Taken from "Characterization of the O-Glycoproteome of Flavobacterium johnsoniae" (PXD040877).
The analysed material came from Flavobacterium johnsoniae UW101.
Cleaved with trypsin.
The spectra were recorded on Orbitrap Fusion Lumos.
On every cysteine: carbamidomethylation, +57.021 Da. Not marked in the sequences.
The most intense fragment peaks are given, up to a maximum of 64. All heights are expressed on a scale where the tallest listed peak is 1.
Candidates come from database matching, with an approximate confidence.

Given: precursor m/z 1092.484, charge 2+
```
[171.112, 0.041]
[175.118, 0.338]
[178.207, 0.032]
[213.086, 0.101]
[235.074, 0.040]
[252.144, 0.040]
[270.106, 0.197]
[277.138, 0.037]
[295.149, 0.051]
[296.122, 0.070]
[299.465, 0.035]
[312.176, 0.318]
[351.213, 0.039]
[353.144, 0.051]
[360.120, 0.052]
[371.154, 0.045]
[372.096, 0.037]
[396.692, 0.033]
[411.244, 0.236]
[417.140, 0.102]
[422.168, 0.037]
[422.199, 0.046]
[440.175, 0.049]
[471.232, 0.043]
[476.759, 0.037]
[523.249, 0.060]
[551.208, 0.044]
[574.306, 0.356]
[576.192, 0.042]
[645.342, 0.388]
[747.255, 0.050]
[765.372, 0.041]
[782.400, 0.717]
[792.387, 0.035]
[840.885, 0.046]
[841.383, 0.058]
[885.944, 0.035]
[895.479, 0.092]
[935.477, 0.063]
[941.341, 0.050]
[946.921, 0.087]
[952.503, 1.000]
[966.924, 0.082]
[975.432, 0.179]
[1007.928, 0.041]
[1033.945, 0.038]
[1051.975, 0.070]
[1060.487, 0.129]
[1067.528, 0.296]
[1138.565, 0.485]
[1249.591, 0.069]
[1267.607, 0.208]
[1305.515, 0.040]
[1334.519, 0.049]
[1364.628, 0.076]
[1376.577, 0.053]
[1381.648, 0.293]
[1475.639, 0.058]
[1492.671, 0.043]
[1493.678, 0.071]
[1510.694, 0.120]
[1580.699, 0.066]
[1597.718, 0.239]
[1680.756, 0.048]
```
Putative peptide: AVGPDM(ox)SENEADGIHAYVHR
Estimated confidence: 0.99
Close rivals: none close
Calculated monoisotopic mass: 2182.9702 Da | Protein: Xaa-Pro aminopeptidase (Fjoh_0276, A5FN99)
Ions assigned:
171.112  b2
175.118  y1
213.086  PD internal
235.074  M(ox)S internal
270.106  GPD internal
295.149  y2-NH3
312.176  y2
360.120  PDM(ox) internal
411.244  y3
417.140  GPDM(ox) internal
422.199  b5-H2O
471.232  HAYV internal
523.249  b6-CH4SO
574.306  y4
576.192  PDM(ox)SE internal
645.342  y5
765.372  y6-NH3
782.400  y6
895.479  y7
935.477  y8-NH3
952.503  y8
1060.487  precursor-CH4SO++
1067.528  y9
1138.565  y10
1249.591  y11-H2O
1267.607  y11
1364.628  y12-NH3
1381.648  y12
1492.671  y13-H2O
1493.678  y13-NH3
1510.694  y13
1580.699  y14-NH3
1597.718  y14
1680.756  y15-CH4SO